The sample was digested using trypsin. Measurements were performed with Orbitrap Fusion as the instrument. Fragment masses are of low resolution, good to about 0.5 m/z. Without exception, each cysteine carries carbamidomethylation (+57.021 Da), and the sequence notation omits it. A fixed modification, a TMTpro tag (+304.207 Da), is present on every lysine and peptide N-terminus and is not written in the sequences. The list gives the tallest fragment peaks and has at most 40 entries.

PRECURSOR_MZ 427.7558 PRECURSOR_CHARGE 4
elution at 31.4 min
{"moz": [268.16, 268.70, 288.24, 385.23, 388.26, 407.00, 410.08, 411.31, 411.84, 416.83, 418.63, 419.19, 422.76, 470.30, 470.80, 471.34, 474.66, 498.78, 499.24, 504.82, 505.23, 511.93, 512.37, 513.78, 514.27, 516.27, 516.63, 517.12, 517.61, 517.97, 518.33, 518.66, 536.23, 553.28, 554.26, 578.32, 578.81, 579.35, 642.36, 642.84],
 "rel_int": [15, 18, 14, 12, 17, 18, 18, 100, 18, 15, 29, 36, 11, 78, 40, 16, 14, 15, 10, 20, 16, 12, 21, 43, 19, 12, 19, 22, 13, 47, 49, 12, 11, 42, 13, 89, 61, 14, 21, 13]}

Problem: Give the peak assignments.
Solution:
y2 +LR: 288.24
y4 +QH: 553.28
y6++ +SE: 385.23
b3++ +TTK: 470.30
b4++ +S: 513.78
b5++ +E: 578.32
b6++ +Q: 642.36
y4 M+1: 554.26

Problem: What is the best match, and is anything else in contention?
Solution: TTKSEQHLR
Est. probability: 99%
Close rivals: none